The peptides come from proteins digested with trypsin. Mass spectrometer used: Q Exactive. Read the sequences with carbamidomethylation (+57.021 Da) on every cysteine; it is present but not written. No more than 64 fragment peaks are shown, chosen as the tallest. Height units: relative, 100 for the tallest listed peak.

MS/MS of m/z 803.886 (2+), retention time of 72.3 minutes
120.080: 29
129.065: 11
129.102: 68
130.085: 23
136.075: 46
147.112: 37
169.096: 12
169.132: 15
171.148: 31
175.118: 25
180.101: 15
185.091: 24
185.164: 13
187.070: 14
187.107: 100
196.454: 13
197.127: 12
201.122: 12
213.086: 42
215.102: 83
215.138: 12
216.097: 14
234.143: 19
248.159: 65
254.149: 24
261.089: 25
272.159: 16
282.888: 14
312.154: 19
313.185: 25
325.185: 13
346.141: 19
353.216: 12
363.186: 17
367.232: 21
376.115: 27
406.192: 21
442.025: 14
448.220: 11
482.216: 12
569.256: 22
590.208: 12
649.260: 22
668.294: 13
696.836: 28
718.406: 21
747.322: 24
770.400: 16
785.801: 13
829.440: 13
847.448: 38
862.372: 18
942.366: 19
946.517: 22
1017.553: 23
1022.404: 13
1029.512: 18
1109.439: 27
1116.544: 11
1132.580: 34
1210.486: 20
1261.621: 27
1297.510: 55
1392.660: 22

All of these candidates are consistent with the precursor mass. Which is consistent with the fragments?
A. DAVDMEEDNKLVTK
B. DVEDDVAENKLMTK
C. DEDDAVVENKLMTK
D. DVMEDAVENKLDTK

Answer: D

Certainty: very strong
Fragment assignments: 147.112 = y1 | 248.159 = y2 | 363.186 = y3 | 718.406 = y6 | 847.448 = y7 | 946.517 = y8 | 1017.553 = y9 | 1132.580 = y10 | 1261.621 = y11 | 1392.660 = y12 | 696.836 = y12++ | 215.102 = b2 | 346.141 = b3 | 590.208 = b5 | 129.102 = y1-H2O | 130.085 = y1-NH3 | 829.440 = y7-H2O | 187.107 = a2 | 376.115 = int. MED